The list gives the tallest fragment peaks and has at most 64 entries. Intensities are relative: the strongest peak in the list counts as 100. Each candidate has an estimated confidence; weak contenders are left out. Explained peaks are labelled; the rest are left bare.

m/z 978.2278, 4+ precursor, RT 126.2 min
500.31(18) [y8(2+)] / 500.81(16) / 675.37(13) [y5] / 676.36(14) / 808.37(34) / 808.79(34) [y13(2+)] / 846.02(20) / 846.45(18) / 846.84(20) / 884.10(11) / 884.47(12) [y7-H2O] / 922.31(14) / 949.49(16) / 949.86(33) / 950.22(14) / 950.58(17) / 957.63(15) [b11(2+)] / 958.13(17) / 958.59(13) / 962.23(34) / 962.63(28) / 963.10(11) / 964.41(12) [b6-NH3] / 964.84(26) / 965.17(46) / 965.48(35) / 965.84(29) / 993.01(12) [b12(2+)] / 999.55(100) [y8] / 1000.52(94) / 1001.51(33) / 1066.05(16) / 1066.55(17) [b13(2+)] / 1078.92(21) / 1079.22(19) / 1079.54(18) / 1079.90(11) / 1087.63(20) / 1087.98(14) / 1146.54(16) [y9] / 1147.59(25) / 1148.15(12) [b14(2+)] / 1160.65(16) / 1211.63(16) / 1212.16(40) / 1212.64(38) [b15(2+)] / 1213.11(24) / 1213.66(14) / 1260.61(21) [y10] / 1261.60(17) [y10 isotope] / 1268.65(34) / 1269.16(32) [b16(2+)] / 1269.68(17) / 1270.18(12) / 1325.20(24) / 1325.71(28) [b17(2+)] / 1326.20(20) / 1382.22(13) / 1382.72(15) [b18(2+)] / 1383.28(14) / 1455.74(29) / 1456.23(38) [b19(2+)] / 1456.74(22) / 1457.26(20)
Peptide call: (itraq8)-ADN(deam)NFNK(itraq8)EQQN(deam)AFYEILNM(ox)PNLNEEQR (prob. 0.05); (itraq8)-ADNN(deam)FNK(itraq8)EQQN(deam)AFYEILNM(ox)PNLNEEQR (prob. 0.05); (itraq8)-ADNNFN(deam)K(itraq8)EQQN(deam)AFYEILNM(ox)PNLNEEQR (prob. 0.05); (itraq8)-ADN(deam)N(deam)FNK(itraq8)EQQNAFYEILNM(ox)PNLNEEQR (prob. 0.05)
Too few site-determining ions to place the modification firmly.
Precursor neutral mass: 3908.882 Da

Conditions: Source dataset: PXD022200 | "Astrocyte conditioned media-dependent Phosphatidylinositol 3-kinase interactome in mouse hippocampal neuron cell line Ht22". Material from Mus musculus was analysed. The study asks which proteins bind neuronal PI3K in response to astrocyte-secreted signals. Sample conditions: strain: Ht22; material: cells; extract: PI3K p85 immunoprecipitate; mixed channels: astrocyte conditioned media x3, cell-free media x3, blocking-peptide negative control. Peptides were generated by digestion with trypsin. Fragmentation by CID; spectra measured on Orbitrap Fusion. Fragment m/z values are accurate only to about 0.5.